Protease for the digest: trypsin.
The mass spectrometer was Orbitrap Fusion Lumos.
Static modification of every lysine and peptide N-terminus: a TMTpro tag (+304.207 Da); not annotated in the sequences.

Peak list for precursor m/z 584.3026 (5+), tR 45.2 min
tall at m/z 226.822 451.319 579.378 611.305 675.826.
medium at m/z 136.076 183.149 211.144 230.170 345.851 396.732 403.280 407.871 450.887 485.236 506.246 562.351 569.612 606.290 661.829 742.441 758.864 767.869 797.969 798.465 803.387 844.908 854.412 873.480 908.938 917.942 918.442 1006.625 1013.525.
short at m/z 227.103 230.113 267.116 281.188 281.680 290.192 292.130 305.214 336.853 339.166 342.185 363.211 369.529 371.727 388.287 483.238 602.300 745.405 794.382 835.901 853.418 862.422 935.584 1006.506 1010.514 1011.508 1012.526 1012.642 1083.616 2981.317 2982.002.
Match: RHGHNEADEPSATQPLMYQK
How sure: 99%
Could also be: none
Modified residues: only the fixed ones | Molecular formula: C113[13C]14H199N33[15N]4O39S | Calculated mass: 2916.4798 Da | Mass error: -1.1 ppm | Share of listed intensity explained: 72% | Backbone bonds with an ion: 15 of 19
Peak assignments: b9 2+ = 675.83, y1 = 451.32, b8 2+ = 611.31, y2 = 579.38, b11-H2O 2+ = 758.86, y3 = 742.44, immonium Y = 136.08, y2-NH3 = 562.35, b11 2+ = 767.87, b12 2+ = 803.39, b13 3+ = 569.61, b9 3+ = 450.89, b14 2+ isotope = 918.44, b13-H2O 2+ = 844.91, int(PL-CO) = 183.15, b8 3+ = 407.87, y4 = 873.48, b6 3+ = 345.85, b14 2+ = 917.94, int(PL) = 211.14, b14-H2O 2+ = 908.94, int(PSATQ) = 485.24, b4 2+ = 396.73, b10 3+ = 483.24, b8-H2O 2+ = 602.30, y6 = 1083.62, b12-H2O 2+ = 794.38, int(TQ) = 230.11, b7 3+ = 369.53, y3 2+ = 371.73, y15 2+ = 1006.51, y2-NH3 2+ = 281.68, y2 2+ = 290.19, int(PLM) = 342.19, y3-NH3 2+ = 363.21, cleaved tag = 305.21, int(YQ) = 292.13, int(EP) = 227.10